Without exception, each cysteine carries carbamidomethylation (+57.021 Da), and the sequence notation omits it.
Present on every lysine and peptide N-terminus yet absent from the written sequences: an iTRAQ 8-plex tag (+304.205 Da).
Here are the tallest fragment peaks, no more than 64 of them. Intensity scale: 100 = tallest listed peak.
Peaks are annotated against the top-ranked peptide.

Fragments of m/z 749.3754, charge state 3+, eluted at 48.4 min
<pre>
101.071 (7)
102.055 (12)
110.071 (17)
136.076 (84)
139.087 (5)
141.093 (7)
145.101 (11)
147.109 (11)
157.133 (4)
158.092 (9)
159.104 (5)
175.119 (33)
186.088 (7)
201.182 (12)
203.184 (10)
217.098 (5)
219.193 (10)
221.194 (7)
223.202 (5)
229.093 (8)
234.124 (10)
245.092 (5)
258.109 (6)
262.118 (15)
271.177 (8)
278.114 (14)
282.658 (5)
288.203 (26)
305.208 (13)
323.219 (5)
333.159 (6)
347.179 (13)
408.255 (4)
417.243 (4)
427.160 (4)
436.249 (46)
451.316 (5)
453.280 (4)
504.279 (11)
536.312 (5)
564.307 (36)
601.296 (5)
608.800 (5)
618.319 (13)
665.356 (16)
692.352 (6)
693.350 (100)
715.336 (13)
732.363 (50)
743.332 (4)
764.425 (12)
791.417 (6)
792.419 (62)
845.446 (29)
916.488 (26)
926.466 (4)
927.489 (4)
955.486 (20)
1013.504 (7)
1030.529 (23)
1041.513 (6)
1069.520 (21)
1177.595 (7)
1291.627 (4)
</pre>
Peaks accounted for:
175.119  y1 +R
288.203  y2 +I
417.243  y3 +E
504.279  y4 +S
618.319  y5 +N
732.363  y6 +N
845.446  y7 +I
916.488  y8 +A
1030.529  y9 +N
1177.595  y10 +F
1291.627  y11 +N
436.249  b1 +M
564.307  b2 +Q
693.350  b3 +E
792.419  b4 +V
955.486  b5 +Y
1069.520  b6 +N
158.092  y1-NH3
271.177  y2-NH3
601.296  y5-NH3
715.336  y6-NH3
1013.504  y9-NH3
408.255  a1
536.312  a2
665.356  a3
764.425  a4
927.489  a5
186.088  int. NA
229.093  int. NN
234.124  int. NF-CO
258.109  int. QE
262.118  int. NF
278.114  int. YN
101.071  Imm-Q
102.055  Imm-E
136.076  Imm-Y
Peptide call: MQEVYNFNAINNSEIR, secure
Formula: C90[13C]7H152N27[15N]O31S
Calculated mass: 2245.1104 Da
Error: -2.7 ppm
Neutral mass: 2245.104 Da
Order not fixed by the main ion series: none

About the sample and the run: Derived from Capra hircus. Sample conditions: strain: Anhui white goat; material: ovary; itraq mix: prepubertal and pubertal ovaries. For digestion, trypsin was used. Instrument = Q Exactive HF.